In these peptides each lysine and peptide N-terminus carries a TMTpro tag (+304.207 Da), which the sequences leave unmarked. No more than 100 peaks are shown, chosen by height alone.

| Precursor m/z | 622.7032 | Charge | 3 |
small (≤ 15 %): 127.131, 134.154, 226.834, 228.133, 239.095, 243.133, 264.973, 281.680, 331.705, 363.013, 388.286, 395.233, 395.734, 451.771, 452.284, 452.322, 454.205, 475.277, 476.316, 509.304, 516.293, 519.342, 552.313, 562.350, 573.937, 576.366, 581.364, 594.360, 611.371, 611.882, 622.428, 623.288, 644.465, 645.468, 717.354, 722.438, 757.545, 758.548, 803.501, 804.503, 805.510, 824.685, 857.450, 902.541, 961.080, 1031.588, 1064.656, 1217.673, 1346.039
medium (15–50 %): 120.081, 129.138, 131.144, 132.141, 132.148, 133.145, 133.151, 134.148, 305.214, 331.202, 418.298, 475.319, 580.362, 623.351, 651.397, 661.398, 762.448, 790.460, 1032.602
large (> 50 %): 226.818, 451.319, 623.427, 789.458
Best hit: IGWQLELAAEK (prob. 0.99)
Mods: only the fixed ones
Formula: C74[13C]14H142N16[15N]4O23
Monoisotopic mass: 1865.0908 Da
Mass error: -1.6 ppm
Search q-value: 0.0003
Observed mass: 1865.088 Da
Residues whose order the peaks leave open: none
Matched peaks:
ion	m/z
y(1)	451.319
y(2)	580.362
y(3)	651.397
y(4)	722.438
b(1)	418.298
b(2)	475.319
b(3)	661.398
b(4)	789.458
b(5)	902.541
b(6)	1031.588
y(2)-H2O	562.350
y(2)-H2O^2	281.680
intact tag	305.214
reporter	127.131
reporter	129.138
reporter	131.144
reporter	132.141
reporter	132.148
reporter	133.145
reporter	133.151
reporter	134.148
reporter	134.154
y(1) M+1	452.322
y(2) M+1	581.364
b(4) M+1	790.460

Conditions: The digesting enzyme was trypsin. Run on Orbitrap Fusion Lumos.